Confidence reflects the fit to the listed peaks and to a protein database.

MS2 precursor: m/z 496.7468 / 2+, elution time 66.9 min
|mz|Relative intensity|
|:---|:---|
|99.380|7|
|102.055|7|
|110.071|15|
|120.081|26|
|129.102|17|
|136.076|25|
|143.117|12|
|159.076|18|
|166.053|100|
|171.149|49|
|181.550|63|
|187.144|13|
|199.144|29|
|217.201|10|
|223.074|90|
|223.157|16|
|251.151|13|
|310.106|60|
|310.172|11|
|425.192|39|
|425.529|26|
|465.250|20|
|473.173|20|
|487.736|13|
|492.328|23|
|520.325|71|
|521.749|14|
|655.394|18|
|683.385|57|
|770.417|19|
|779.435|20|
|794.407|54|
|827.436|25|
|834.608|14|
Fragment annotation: 166.053: y1 | 223.074: y2 | 520.325: b5 | 310.106: y3 | 683.385: b6 | 827.436: b8 | 136.076: imm Y | 492.328: a5 | 473.173: y4 | 770.417: b7 | 655.394: a6 | 159.076: y2-CH4SO | 223.157: a2 | 110.071: imm H | 487.736: prec-H2O 2+ | 251.151: b2 | 102.055: y1-CH4SO
Proposed peptides:
  HIGLVYSGM[+15.9949] (0.99)
Mass error: -0.7 ppm | Backbone bonds with an ion: 5 of 8 | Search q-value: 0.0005 | Cleavage: one end was not made by the enzyme

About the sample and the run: Source species: Mus musculus. Immortalized mouse bone-marrow-derived macrophages were stimulated with hexa-acylated Kdo2-lipid A or tetra-acylated lipid IVa extracellularly, by transfection, or by Pam3CSK4 priming followed by transfection (non-canonical inflammasome stimulation), and profiled by label-free proteomics. These runs are a pilot comparing acyloxyacyl hydrolase (AOAH) knockout and wild-type macrophages under double stimulation with Kdo2-lipid A. Recorded for this sample: strain: immortalized bone-marrow-derived macrophages (iBMDM); material: cells; genotype: AOAH knockout; treatment: Pam3CSK4 priming then transfected Kdo2-lipid A (double stimulation); time: 6 h priming then 24 h transfection. Digestion: trypsin. The spectra come from LTQ Orbitrap Elite, and fragmentation was by HCD.